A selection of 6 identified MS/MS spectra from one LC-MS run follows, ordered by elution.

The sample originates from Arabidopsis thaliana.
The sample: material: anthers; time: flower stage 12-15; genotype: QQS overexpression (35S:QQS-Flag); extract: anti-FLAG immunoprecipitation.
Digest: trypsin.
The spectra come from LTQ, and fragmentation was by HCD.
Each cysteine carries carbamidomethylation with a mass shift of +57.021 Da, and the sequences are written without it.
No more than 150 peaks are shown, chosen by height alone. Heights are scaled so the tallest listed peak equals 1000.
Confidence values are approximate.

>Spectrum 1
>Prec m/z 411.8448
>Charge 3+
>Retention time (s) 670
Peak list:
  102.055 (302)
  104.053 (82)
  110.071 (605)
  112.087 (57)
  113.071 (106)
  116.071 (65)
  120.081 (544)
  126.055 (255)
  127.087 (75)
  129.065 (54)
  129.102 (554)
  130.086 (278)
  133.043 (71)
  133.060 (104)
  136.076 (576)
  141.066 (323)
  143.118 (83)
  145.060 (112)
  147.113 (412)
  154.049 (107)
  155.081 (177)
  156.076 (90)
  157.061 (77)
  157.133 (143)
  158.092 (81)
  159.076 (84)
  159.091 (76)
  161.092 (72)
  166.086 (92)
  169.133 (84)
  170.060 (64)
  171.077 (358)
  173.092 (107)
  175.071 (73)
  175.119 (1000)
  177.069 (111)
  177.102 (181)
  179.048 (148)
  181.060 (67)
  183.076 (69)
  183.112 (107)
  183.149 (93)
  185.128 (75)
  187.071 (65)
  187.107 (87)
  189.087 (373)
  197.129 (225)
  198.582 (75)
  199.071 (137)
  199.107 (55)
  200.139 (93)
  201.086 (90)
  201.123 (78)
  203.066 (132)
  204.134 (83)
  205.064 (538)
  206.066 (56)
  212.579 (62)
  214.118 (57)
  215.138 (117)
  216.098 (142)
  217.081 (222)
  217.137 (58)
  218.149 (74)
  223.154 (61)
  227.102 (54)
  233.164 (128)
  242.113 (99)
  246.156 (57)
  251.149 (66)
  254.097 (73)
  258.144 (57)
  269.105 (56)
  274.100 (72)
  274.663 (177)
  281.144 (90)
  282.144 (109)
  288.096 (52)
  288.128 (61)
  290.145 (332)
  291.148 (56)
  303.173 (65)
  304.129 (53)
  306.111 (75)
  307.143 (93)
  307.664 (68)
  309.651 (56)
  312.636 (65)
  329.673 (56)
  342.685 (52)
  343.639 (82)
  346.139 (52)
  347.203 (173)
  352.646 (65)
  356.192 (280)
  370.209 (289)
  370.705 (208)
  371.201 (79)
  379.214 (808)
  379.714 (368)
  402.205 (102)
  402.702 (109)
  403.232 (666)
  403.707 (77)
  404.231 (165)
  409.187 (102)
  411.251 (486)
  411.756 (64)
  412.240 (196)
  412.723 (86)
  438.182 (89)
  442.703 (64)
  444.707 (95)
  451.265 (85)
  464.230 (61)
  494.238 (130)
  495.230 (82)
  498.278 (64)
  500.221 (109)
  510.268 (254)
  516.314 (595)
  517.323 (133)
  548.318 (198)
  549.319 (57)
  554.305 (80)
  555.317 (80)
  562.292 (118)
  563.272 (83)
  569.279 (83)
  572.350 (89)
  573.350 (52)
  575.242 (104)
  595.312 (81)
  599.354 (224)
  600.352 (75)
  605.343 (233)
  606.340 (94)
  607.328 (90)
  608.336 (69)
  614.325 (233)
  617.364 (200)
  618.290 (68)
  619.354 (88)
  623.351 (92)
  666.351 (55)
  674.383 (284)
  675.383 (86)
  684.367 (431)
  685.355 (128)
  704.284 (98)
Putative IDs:
* ESEALEHMCK - 99%
Modifications: only the fixed ones
Order taken from the database: E1-S2
Labelled peaks:
147.113 → y1 +K
307.143 → y2 +C
438.182 → y3 +M
575.242 → y4 +H
288.128 → y4²⁺
704.284 → y5 +E
352.646 → y5²⁺
409.187 → y6²⁺ +L
444.707 → y7²⁺ +A
217.081 → b2 +ES
129.102 → y1-H2O
130.086 → y1-NH3
343.639 → y5-H2O²⁺
500.221 → y8-H2O²⁺
199.071 → b2-H2O
102.055 → a1
189.087 → a2
104.053 → immonium M
110.071 → immonium H
133.043 → immonium C(cam)

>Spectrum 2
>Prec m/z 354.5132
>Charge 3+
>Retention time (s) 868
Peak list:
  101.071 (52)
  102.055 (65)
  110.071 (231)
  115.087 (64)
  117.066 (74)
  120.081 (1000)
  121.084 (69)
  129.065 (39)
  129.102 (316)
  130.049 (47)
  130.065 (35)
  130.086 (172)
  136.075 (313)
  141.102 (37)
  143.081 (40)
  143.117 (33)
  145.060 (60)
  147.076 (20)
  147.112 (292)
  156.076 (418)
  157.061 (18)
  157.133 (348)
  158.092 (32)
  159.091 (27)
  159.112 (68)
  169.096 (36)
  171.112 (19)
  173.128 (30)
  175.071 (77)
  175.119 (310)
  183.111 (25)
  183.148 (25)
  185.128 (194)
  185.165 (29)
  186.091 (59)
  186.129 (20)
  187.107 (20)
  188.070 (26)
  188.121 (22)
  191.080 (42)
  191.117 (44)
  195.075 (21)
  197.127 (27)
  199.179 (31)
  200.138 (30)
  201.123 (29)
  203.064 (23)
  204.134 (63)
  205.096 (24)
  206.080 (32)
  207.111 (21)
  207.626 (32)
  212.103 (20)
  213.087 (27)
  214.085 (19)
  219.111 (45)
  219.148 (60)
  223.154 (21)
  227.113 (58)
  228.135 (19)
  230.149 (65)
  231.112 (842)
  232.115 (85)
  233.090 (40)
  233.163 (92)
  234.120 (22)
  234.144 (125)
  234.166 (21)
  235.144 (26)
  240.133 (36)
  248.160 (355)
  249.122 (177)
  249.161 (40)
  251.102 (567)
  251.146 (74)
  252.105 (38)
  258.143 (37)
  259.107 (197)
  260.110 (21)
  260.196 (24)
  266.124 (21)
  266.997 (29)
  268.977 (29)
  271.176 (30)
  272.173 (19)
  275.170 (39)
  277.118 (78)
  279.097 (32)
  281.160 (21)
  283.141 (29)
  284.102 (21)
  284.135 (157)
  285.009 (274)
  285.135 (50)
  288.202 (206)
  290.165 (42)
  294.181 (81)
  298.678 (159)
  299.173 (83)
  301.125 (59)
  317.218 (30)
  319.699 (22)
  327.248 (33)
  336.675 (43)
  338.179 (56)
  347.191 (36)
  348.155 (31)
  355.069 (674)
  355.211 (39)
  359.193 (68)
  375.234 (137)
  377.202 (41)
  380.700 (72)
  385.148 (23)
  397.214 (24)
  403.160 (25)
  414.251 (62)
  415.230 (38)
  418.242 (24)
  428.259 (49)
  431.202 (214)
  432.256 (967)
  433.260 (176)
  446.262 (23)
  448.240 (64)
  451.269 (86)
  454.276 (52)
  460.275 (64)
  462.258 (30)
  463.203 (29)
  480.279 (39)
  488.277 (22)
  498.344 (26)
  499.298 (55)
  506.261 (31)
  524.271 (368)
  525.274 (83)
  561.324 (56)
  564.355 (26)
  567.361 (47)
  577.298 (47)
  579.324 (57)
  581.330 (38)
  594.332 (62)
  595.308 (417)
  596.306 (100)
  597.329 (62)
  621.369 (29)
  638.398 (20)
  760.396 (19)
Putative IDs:
* DSVYHLAEK - 90%
Modifications: none
Order taken from the database: D1-S2, A7-E8
Labelled peaks:
147.112 → y1 +K
347.191 → y3 +AE
460.275 → y4 +L
597.329 → y5 +H
299.173 → y5²⁺
760.396 → y6 +Y
380.700 → y6²⁺
203.064 → b2 +DS
129.102 → y1-H2O
130.086 → y1-NH3
258.143 → y2-H2O
579.324 → y5-H2O
290.165 → y5-H2O²⁺
175.071 → a2
102.055 → immonium E
110.071 → immonium H
136.075 → immonium Y

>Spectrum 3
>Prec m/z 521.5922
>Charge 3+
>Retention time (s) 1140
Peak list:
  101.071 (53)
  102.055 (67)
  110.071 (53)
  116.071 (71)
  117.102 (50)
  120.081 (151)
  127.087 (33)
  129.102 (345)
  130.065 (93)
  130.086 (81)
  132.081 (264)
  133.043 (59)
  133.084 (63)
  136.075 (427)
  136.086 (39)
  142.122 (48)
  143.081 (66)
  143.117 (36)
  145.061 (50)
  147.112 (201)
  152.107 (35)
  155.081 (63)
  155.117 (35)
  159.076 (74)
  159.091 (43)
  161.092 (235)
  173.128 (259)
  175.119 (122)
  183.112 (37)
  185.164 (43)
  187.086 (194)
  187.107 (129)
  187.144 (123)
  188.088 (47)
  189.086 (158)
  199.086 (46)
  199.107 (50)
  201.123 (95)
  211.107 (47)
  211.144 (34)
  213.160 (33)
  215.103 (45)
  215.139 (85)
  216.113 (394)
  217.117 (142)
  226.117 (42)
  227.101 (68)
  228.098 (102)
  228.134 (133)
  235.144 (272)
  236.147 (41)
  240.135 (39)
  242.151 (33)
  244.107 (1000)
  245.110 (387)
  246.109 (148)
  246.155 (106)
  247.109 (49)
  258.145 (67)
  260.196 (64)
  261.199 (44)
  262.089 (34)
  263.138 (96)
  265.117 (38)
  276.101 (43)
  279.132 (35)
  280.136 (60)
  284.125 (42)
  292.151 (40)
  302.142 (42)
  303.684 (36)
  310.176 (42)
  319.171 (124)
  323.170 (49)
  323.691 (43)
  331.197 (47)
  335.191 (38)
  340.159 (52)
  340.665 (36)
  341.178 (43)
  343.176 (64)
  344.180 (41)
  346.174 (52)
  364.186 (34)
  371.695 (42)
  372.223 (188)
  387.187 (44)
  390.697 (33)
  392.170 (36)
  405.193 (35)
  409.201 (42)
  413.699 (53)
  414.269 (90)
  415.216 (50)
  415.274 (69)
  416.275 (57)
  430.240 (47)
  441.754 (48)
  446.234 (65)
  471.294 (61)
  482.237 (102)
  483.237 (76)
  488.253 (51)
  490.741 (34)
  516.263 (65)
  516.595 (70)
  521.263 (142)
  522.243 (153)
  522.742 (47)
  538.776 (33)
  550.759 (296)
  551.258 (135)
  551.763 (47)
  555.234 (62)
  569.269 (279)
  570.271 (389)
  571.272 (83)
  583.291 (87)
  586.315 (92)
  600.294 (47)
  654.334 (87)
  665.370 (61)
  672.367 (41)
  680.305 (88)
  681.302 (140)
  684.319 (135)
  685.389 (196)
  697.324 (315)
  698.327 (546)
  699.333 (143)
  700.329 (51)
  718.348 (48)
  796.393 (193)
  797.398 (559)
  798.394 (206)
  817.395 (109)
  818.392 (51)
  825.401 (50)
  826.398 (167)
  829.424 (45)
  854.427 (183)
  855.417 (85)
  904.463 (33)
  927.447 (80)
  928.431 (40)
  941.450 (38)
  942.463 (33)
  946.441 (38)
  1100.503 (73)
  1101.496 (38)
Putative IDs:
* VYTVGPEYAHAEAR - 99%
Modifications: none
Order taken from the database: V1-Y2, G5-P6, A11-E12
Labelled peaks:
175.119 → y1 +R
246.155 → y2 +A
446.234 → y4 +AE
583.291 → y5 +H
292.151 → y5²⁺
654.334 → y6 +A
817.395 → y7 +Y
409.201 → y7²⁺
946.441 → y8 +E
1100.503 → y10 +GP
550.759 → y10²⁺
600.294 → y11²⁺ +V
263.138 → b2 +VY
364.186 → b3 +T
928.431 → y8-H2O
346.174 → b3-H2O
235.144 → a2
102.055 → immonium E
110.071 → immonium H
136.075 → immonium Y
236.147 → a2 13C
551.258 → y10²⁺ 13C
551.763 → y10²⁺ 13C2
818.392 → y7 13C
Apparently also in the isolation window: TGSIVDVPAGK (2+, m/z 522.29): y1 147.112, b2 159.076, b3 246.109, y4 372.223, y5 471.294, y6 586.315, y7 685.389

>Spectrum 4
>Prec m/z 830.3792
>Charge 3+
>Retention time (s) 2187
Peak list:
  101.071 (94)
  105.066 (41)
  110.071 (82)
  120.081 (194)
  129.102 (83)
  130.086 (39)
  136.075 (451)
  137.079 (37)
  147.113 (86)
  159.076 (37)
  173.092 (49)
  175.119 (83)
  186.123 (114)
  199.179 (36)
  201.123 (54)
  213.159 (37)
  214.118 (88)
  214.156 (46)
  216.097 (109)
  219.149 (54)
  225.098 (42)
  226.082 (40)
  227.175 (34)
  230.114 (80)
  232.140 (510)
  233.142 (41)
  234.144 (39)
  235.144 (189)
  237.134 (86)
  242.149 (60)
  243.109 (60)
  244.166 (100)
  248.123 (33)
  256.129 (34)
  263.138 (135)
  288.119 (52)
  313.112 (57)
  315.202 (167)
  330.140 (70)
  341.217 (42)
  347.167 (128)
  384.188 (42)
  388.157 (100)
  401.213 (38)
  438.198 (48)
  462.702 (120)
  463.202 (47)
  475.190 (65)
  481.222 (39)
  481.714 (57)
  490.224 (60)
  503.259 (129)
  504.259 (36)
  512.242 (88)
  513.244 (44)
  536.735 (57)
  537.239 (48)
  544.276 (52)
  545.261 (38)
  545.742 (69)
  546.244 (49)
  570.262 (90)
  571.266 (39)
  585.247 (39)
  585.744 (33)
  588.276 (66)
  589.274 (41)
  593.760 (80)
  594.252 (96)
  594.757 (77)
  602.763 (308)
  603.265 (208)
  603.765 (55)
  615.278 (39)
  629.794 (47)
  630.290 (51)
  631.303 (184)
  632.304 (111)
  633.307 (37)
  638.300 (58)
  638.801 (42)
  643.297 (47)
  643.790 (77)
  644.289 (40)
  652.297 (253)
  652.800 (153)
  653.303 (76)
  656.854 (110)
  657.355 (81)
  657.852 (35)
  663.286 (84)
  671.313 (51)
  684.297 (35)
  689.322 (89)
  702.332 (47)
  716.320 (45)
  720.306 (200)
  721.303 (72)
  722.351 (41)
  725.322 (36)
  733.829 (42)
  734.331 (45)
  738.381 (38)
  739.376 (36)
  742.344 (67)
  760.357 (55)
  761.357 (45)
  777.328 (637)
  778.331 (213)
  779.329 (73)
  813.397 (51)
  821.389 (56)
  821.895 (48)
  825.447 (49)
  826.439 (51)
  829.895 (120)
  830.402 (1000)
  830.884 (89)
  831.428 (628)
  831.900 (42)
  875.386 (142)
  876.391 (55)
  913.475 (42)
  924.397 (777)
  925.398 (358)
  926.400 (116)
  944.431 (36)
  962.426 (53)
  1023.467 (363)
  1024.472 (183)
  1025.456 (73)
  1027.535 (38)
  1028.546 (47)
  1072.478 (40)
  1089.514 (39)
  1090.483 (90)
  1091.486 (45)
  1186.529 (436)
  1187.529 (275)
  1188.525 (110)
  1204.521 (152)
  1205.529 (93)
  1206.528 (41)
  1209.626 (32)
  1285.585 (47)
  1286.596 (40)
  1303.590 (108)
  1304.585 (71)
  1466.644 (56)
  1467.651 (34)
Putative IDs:
* SYHSITADSQNVYVFGGCGVDGR - 99%
Modifications: only the fixed ones
Order taken from the database: S1-H3, G19-V20
Labelled peaks:
175.119 → y1 +R
232.140 → y2 +G
347.167 → y3 +D
503.259 → y5 +GV
663.286 → y6 +C
720.306 → y7 +G
777.328 → y8 +G
924.397 → y9 +F
462.702 → y9²⁺
1023.467 → y10 +V
512.242 → y10²⁺
1186.529 → y11 +Y
593.760 → y11²⁺
1285.585 → y12 +V
643.297 → y12²⁺
388.157 → b3 +SYH
475.190 → b4 +S
588.276 → b5 +I
689.322 → b6 +T
760.357 → b7 +A
875.386 → b8 +D
438.198 → b8²⁺
962.426 → b9 +S
481.714 → b9²⁺
1090.483 → b10 +Q
545.742 → b10²⁺
1204.521 → b11 +N
602.763 → b11²⁺
1303.590 → b12 +V
652.297 → b12²⁺
1466.644 → b13 +Y
733.829 → b13²⁺
330.140 → y3-NH3
585.247 → y11-NH3²⁺
570.262 → b5-H2O
671.313 → b6-H2O
742.344 → b7-H2O
1072.478 → b10-H2O
536.735 → b10-H2O²⁺
594.252 → b11-NH3²⁺
643.790 → b12-NH3²⁺
725.322 → b13-NH3²⁺
173.092 → internal TA
186.123 → internal NV-CO
201.123 → internal SI
214.118 → internal NV
216.097 → internal SQ
225.098 → internal HS
235.144 → internal VY-CO
243.109 → internal QN
263.138 → internal VY
288.119 → internal TAD
101.071 → immonium Q
110.071 → immonium H
120.081 → immonium F
136.075 → immonium Y
137.079 → immonium Y 13C
233.142 → y2 13C
463.202 → y9²⁺ 13C
504.259 → y5 13C
537.239 → b10-H2O²⁺ 13C
546.244 → b10²⁺ 13C
571.266 → b5-H2O 13C
585.744 → y11-NH3²⁺ 13C
589.274 → b5 13C
594.757 → b11-NH3²⁺ 13C
603.265 → b11²⁺ 13C
603.765 → b11²⁺ 13C2
644.289 → b12-NH3²⁺ 13C
652.800 → b12²⁺ 13C
653.303 → b12²⁺ 13C2
721.303 → y7 13C
734.331 → b13²⁺ 13C
761.357 → b7 13C
778.331 → y8 13C
779.329 → y8 13C2
876.391 → b8 13C
925.398 → y9 13C
926.400 → y9 13C2
1024.472 → y10 13C
1091.486 → b10 13C
1187.529 → y11 13C
1188.525 → y11 13C2
1205.529 → b11 13C
1206.528 → b11 13C2
1286.596 → y12 13C
1304.585 → b12 13C
1467.651 → b13 13C

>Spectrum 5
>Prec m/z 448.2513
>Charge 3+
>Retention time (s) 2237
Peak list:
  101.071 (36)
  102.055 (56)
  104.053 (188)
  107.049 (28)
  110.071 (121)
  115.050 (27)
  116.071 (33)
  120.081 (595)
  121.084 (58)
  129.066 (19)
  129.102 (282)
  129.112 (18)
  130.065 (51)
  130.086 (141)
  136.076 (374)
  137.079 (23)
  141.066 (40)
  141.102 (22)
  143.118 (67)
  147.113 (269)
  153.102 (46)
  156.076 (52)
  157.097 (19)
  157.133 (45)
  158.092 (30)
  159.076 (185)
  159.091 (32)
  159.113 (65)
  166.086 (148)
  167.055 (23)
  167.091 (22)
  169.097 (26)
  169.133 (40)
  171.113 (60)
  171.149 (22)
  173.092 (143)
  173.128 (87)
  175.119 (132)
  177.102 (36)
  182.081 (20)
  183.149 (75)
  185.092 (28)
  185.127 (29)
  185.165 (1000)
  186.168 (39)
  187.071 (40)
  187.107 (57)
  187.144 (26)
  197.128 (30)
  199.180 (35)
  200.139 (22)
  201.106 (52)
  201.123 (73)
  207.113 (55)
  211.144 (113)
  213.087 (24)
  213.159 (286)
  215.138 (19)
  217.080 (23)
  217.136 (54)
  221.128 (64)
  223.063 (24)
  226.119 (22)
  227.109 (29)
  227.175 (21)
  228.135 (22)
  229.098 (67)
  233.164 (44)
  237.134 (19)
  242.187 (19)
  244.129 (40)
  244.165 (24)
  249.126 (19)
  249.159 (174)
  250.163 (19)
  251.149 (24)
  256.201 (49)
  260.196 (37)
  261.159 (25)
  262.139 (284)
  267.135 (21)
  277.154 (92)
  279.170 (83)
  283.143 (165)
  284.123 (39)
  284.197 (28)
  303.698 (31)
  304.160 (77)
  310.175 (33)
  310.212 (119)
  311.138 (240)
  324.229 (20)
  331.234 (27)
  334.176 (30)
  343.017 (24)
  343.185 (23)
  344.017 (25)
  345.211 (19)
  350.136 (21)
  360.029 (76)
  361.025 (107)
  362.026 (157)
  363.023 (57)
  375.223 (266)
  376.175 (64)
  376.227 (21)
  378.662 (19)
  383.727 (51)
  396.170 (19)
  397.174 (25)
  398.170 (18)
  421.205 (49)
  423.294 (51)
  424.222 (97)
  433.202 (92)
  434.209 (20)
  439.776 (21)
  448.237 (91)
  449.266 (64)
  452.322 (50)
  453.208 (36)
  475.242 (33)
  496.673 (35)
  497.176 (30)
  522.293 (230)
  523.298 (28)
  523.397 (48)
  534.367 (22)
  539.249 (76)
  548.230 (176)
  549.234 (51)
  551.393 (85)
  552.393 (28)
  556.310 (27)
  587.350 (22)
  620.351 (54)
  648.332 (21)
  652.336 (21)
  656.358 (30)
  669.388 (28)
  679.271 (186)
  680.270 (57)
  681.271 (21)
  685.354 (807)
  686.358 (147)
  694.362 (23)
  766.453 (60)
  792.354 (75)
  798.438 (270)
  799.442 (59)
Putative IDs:
* KLPIVLMDEER - 90%
Modifications: none
Order taken from the database: K1-L2, P3-I4
Labelled peaks:
175.119 → y1 +R
304.160 → y2 +E
433.202 → y3 +E
548.230 → y4 +D
679.271 → y5 +M
792.354 → y6 +L
242.187 → b2 +KL
452.322 → b4 +PI
551.393 → b5 +V
158.092 → y1-NH3
534.367 → b5-NH3
324.229 → b6-NH3²⁺
523.397 → a5
102.055 → immonium E
104.053 → immonium M
129.112 → immonium R
434.209 → y3 13C
549.234 → y4 13C
552.393 → b5 13C
680.270 → y5 13C
681.271 → y5 13C2

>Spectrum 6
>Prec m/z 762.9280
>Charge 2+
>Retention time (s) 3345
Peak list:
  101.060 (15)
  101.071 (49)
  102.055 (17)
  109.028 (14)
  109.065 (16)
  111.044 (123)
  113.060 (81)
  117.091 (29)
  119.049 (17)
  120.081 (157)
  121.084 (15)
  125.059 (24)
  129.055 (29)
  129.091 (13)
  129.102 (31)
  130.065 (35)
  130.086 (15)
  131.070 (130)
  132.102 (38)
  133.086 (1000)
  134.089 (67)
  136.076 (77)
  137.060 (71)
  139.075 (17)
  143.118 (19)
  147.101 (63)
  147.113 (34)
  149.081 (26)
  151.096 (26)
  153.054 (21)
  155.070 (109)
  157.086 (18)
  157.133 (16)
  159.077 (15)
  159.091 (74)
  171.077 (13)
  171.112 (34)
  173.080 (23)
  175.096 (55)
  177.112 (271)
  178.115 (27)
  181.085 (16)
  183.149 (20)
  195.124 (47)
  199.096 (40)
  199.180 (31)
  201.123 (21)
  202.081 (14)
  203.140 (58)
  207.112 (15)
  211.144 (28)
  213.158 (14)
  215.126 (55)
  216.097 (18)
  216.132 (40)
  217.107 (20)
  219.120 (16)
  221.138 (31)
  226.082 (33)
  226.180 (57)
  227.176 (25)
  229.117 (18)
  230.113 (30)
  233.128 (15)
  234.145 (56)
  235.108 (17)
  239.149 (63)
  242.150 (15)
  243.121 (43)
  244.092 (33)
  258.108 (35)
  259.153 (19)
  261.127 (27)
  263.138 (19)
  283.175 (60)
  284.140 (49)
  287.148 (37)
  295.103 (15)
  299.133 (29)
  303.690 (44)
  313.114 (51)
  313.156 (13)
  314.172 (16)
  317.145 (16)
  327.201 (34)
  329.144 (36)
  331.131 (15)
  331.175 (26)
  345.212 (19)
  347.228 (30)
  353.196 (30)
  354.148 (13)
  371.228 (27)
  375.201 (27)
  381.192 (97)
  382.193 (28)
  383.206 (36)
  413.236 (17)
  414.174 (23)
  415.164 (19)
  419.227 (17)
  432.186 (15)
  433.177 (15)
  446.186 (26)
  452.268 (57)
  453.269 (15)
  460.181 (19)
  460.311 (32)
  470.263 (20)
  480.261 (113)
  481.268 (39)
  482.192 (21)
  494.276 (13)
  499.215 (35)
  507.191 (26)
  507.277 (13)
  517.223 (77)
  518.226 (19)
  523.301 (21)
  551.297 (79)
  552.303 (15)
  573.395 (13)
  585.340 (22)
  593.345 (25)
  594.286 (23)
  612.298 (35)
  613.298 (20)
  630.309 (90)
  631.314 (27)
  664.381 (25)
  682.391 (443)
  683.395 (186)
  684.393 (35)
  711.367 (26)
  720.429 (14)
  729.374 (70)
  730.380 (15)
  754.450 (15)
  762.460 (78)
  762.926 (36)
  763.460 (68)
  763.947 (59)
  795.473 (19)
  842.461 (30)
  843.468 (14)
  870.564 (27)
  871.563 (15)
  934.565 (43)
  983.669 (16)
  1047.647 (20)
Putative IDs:
* ENSFLTM(ox)LLLLSK - 90%
Modifications: oxidation on M7
Order taken from the database: E1-N2, S3-F4, T6-L8
Labelled peaks:
147.113 → y1 +K
234.145 → y2 +S
347.228 → y3 +L
460.311 → y4 +L
573.395 → y5 +L
934.565 → y8 +TM(ox)L
1047.647 → y9 +L
244.092 → b2 +EN
129.102 → y1-H2O
130.086 → y1-NH3
216.132 → y2-H2O
870.564 → y8-CH4SO
226.082 → b2-H2O
313.114 → b3-H2O
460.181 → b4-H2O
102.055 → a1
216.097 → a2
120.081 → immonium F
121.084 → immonium F 13C
871.563 → y8-CH4SO 13C